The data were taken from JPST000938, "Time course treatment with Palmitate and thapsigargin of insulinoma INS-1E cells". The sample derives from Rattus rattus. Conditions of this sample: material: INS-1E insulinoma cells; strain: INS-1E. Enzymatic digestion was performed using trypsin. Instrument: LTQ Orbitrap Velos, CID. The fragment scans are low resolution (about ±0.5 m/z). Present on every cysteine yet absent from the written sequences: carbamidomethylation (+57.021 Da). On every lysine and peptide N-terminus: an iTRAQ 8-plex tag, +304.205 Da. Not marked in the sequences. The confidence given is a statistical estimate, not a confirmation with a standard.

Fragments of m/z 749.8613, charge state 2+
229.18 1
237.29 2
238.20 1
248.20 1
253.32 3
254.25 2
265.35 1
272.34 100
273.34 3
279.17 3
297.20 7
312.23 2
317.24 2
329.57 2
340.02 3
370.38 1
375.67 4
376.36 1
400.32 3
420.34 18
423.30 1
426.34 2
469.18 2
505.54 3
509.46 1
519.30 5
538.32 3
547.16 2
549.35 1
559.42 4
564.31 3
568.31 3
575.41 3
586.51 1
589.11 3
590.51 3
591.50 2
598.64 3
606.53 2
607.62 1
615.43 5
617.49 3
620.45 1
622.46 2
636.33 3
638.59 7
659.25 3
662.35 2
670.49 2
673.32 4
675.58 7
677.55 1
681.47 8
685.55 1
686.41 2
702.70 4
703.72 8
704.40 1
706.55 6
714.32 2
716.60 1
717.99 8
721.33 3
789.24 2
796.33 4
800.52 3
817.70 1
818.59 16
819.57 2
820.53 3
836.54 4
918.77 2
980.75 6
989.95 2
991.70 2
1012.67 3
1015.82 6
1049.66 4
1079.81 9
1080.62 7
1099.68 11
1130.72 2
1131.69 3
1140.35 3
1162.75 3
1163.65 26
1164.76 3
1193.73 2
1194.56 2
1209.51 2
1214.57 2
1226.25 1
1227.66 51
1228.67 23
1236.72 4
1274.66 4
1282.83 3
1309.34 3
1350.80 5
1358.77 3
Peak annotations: [(272.34, "y2"), (420.34, "b1"), (519.30, "b2"), (590.51, "b3"), (675.58, "a4"), (681.47, "y5"), (703.72, "b4"), (796.33, "y6"), (800.52, "b5-H2O"), (818.59, "b5"), (819.57, "b5 M+1"), (1079.81, "y9"), (1080.62, "y9 M+1"), (1227.66, "b8"), (1228.67, "b8 M+1")]
Call: DVAIDM[Oxidation]M[Oxidation]DPR, very strong, 98%
PTMs: oxidation on M6 and oxidation on M7; Formula: C54[13C]7H103N16[15N]O22S2; Precursor mass error: -2.0 ppm; Share of listed intensity explained: 50%; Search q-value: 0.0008; Measured neutral mass: 1497.708 Da; Stretches of unproven order: M6-D8, P9-R10